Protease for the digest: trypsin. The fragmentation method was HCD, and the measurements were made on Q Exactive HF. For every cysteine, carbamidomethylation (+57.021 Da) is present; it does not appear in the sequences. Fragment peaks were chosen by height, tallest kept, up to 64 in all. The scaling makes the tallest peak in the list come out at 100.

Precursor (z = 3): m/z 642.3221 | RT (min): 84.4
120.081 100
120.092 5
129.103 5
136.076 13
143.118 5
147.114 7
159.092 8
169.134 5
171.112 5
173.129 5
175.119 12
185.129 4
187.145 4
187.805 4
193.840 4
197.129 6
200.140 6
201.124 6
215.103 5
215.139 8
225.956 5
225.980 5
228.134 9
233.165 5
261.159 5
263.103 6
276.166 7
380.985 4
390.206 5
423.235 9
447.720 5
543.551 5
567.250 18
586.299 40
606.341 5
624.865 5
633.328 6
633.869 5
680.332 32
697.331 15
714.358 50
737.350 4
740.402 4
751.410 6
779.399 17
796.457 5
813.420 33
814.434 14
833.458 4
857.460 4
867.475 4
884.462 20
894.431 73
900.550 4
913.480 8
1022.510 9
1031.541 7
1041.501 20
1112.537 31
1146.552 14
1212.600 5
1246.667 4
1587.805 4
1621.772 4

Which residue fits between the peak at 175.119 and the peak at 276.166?
Gap of 101.047 observed, consistent with residue mass 101.048 for threonine (T).

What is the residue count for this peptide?
A total of 16 residues.

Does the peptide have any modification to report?
Yes - cyclisation to pyroglutamate on the N-terminus.

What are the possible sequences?
(pyro)-QRPSDLVDFAVQYFTR [99%]

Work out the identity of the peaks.
175.12 y1 | 276.17 y2 | 423.24 y3 | 586.30 y4 | 714.36 y5 | 813.42 y6 | 884.46 y7 | 1031.54 y8 | 1146.55 y9 | 567.25 b5 | 680.33 b6 | 779.40 b7 | 390.21 b7++ | 894.43 b8 | 447.72 b8++ | 1041.50 b9 | 1112.54 b10 | 697.33 y5-NH3 | 751.41 a7 | 143.12 int(AV-CO) | 171.11 int(AV) | 200.14 int(VQ-CO) | 215.10 int(VD) | 228.13 int(VQ) | 263.10 int(DF) | 120.08 imm F | 136.08 imm Y

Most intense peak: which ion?
The ion observed at m/z 120.081 is imm F. It represents the immonium ion of phenylalanine.

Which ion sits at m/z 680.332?
The ion observed at m/z 680.332 is b6. It represents the first 6 residues (QRPSDL), charge 1+.